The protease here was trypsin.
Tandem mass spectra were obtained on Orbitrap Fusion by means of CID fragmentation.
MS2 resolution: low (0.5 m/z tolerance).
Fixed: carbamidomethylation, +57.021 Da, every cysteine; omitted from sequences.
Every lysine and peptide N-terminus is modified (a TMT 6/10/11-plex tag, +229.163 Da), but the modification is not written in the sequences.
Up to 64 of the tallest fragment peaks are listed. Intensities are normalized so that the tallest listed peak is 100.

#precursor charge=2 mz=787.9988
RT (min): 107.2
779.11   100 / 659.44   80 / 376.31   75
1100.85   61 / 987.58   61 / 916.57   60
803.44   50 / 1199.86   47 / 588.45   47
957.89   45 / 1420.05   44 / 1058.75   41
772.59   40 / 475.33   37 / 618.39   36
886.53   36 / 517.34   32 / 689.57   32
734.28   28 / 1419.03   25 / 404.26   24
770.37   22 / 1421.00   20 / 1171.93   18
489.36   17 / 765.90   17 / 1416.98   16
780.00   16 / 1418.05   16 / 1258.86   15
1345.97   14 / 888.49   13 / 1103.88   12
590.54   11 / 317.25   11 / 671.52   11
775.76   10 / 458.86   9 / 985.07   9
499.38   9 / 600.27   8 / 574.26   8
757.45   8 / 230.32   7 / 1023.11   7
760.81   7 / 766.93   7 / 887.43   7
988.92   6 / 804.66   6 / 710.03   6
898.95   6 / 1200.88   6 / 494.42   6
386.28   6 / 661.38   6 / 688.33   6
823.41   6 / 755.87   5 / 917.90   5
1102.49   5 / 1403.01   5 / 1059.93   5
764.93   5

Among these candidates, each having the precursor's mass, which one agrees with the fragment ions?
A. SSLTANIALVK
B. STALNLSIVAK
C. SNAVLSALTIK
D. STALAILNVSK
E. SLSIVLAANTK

(A)
Matched b and y ions per candidate: 21 for A, 7 for B, 6 for C, 5 for D and 7 for E.

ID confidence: confident
What each peak is: b1 317.25; y1 or a2 376.31; b2-H2O 386.28; b2 404.26; y2 475.33; a3 489.36; b3-H2O 499.38; b3 517.34; y3 588.45; a4 590.54; b4-H2O 600.27; b4 618.39; y4 659.44; a5 661.38; b5-H2O 671.52; b5 689.57; y5 772.59; prec-H2O^2 779.11; b6 803.44; y6 886.53; y6 isotope 887.43; b7 916.57; b8 987.58; y8 1058.75; y8 isotope 1059.93; y9 1171.93; b10 1199.86; b10 isotope 1200.88; y10 1258.86